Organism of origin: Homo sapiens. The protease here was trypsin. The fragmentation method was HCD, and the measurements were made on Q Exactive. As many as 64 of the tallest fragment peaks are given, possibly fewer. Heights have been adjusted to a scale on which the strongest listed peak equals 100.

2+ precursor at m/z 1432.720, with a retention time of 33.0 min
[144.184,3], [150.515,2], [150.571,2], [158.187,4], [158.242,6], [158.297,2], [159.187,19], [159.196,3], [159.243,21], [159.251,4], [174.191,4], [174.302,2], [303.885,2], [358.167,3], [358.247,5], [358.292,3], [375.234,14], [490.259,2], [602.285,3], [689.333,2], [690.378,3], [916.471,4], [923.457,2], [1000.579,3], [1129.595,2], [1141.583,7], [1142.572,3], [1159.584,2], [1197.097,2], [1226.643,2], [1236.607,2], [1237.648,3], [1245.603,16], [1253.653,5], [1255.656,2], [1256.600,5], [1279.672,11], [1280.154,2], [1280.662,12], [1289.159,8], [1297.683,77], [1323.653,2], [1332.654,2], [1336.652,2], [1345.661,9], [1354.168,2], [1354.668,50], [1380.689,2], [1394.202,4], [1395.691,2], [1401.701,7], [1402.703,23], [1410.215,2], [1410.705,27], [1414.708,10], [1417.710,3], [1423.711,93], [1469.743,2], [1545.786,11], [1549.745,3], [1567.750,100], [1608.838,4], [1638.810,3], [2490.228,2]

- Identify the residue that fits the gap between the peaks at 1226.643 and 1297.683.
  That is a gap of 71.040, so it matches alanine (A) (residue mass 71.037).

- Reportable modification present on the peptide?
  No, there is none to report.

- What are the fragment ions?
  y3 +VTR 375.234, y4 +D 490.259, y6 +VT 690.378, y8 +PE 916.471, y10 +GR 1129.595, y11 +P 1226.643, y12 +A 1297.683, y15 +PVD 1608.838, y23++ 1253.653, y24++ +A 1289.159, b6 602.285, b11 1142.572, b12 +N 1256.600, b15 +PVD 1567.750, b16 +A 1638.810, b24 2490.228, b24++ 1245.603, b26++ +VT 1345.661, y12-H2O 1279.672, y12-NH3 1280.662, y13-NH3 1395.691, y24-H2O++ 1280.154, b15-H2O 1549.745, b24-H2O++ 1236.607, precursor-H2O++ 1423.711

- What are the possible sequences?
  ASEASRPIMAQNPVDAPGRPEVTDVTR (0.99)

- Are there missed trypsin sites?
  It has none.